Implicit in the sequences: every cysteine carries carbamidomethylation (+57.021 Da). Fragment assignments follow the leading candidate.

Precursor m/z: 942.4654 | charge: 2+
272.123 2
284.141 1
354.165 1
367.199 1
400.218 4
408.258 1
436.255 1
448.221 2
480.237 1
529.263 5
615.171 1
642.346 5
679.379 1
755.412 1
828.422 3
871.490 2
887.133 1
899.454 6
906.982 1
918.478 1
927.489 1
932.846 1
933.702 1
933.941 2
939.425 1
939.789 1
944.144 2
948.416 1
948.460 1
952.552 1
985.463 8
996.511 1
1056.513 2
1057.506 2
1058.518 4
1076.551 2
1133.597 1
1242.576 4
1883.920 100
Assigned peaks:
  400.218 b4
  448.221 y4
  529.263 b5
  642.346 b6
  828.422 b7
  899.454 b8
  933.941 parent-NH3 2+
  985.463 y9
  996.511 b9
  1056.513 y10
  1242.576 y11
  1883.920 parent
Sequence: DGKVEIWAPTQNPESGR (90%)
Modified residues: none
Molecular formula: C81H126N24O28
Precursor mass error: -0.6 ppm
Bonds covered: 7 of 16
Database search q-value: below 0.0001
From protein: Membrane-bound aldehyde dehydrogenase, large subunit (CCNA_02352, A0A0H3CA84)
Protein's organism: Caulobacter vibrioides
Observed mass: 1882.916 Da
Stretches of unproven order: D1-V4, T10-P13, E14-R17

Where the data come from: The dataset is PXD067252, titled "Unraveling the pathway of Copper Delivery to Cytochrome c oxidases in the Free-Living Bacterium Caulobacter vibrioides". The biological source of the sample is Caulobacter vibrioides NA1000. Recorded for this sample: strain: NA1000; material: whole cells. Enzymatic digestion was performed using trypsin. Mass spectrometer used: timsTOF Pro.